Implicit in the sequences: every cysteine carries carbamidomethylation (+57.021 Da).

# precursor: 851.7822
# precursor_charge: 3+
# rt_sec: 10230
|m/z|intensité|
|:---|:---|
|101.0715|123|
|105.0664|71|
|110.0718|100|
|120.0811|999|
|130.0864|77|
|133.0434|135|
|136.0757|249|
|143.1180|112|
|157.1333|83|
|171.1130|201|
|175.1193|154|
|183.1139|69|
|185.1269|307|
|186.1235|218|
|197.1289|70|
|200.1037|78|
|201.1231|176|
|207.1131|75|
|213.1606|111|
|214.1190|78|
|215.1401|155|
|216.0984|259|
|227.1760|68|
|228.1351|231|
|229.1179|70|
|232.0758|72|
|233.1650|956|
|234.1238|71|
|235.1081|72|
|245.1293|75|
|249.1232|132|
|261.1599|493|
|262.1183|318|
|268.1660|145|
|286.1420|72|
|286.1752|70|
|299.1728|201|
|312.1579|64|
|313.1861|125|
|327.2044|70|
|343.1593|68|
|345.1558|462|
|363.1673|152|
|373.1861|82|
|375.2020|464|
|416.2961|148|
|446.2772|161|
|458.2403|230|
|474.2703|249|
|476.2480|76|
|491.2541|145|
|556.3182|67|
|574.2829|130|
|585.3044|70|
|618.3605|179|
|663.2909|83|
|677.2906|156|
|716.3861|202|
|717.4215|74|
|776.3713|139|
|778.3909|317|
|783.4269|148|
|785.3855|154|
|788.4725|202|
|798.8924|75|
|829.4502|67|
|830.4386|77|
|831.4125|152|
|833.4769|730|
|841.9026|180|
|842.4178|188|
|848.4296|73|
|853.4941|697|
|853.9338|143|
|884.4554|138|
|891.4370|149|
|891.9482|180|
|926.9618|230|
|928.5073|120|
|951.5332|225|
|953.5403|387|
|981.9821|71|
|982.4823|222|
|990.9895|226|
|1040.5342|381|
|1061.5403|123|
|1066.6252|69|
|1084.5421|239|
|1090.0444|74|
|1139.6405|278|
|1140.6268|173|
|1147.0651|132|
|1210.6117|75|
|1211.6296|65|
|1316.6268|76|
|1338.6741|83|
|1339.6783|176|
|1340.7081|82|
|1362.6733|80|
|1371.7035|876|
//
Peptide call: FLNVVQAVSQEGACVYAVSDLRK
Estimated probability: 0.99
Explained intensity: 41%
Bond coverage: 14 of 22
Taxon: Homo sapiens
Neutral mass: 2552.325 Da
Annotated peaks: {"120.0811": "immonium F", "233.1650": "a2", "853.4941": "b8-H2O", "261.1599": "b2", "375.2020": "b3", "1040.5342": "y19 2+", "136.0757": "immonium Y", "474.2703": "b4", "926.9618": "y17 2+", "990.9895": "y18 2+", "951.5332": "y8", "982.4823": "y18-NH3 2+", "788.4725": "y7", "299.1728": "int VQA", "841.9026": "y15 2+", "618.3605": "y5", "446.2772": "a4", "891.4370": "y16 2+", "416.2961": "y3", "133.0434": "immonium C(cam)", "1147.0651": "y21 2+", "313.1861": "int NVV", "101.0715": "immonium Q", "1338.6741": "y12", "130.0864": "y1-NH3", "1210.6117": "y10", "717.4215": "y6", "1090.0444": "y20 2+", "981.9821": "y18-H2O 2+", "556.3182": "b5-NH3"}

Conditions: Organism: Homo sapiens. Fragmentation = HCD.